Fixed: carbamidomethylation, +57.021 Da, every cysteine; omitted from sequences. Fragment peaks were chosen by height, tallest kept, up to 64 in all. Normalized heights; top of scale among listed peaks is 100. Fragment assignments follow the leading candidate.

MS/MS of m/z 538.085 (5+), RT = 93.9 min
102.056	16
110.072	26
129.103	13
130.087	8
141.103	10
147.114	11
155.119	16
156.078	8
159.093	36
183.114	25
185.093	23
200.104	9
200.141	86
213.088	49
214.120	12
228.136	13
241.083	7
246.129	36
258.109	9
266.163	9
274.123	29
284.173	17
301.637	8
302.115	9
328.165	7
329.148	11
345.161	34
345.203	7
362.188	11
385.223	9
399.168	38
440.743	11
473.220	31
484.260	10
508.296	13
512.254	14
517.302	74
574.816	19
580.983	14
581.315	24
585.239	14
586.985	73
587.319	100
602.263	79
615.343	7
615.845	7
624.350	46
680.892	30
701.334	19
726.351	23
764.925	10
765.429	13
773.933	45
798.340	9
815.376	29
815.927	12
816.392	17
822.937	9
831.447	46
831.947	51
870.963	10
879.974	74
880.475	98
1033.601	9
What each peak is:
m/z 147.11: y1
m/z 284.17: y2
m/z 385.22: y3
m/z 1033.60: y8
m/z 517.30: y8++
m/z 345.20: y8+++
m/z 574.82: y9++
m/z 624.35: y10++
m/z 680.89: y11++
m/z 773.93: y12++
m/z 831.45: y13++
m/z 879.97: y14++
m/z 586.99: y14+++
m/z 274.12: b2
m/z 345.16: b3
m/z 473.22: b4
m/z 602.26: b5
m/z 701.33: b6
m/z 815.38: b7
m/z 129.10: y1-H2O
m/z 130.09: y1-NH3
m/z 266.16: y2-H2O
m/z 508.30: y8-H2O++
m/z 615.34: y10-H2O++
m/z 764.93: y12-H2O++
m/z 822.94: y13-NH3++
m/z 870.96: y14-H2O++
m/z 585.24: b5-NH3
m/z 246.13: a2
m/z 185.09: internal-PD-CO
m/z 200.10: internal-AQ
m/z 200.14: internal-NI-CO
m/z 213.09: internal-PD
m/z 214.12: internal-VN
m/z 228.14: internal-NI
m/z 258.11: internal-QE
m/z 302.12: internal-DW
m/z 329.15: internal-AQE
m/z 399.17: internal-PDW
m/z 512.25: internal-IPDW
m/z 726.35: internal-PDWIVD
m/z 102.06: imm. E
m/z 110.07: imm. H
m/z 159.09: imm. W
m/z 587.32: y14+++ isotope
m/z 615.85: y10-H2O++ isotope
m/z 765.43: y12-H2O++ isotope
m/z 831.95: y13++ isotope
m/z 880.48: y14++ isotope
Matches:
* CLAQEVNIPDWIVDLRHELTHK, almost certain
PTMs: only the fixed ones
Chemical formula: C119H188N34O35S
Cleavages seen: 16 of 21
Protein: Ribosomal biogenesis protein LAS1L (LAS1L, Q9Y4W2)
Protein positions: 140-161
Order taken from the database: C1-L2, L15-L19

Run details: The sample was prepared from Homo sapiens. The study asks which proteins lenalidomide targets for ubiquitination and degradation in myeloid cells relevant to del(5q) myelodysplastic syndrome. Triplex SILAC-labelled cells treated with DMSO or lenalidomide at several doses were mixed and analysed both after diGly (K-ε-GG) ubiquitin remnant enrichment and at the whole proteome level, each with two label-swapped replicates and basic reversed-phase fractionation. Digestion of the proteins employed trypsin. Fragmented by HCD.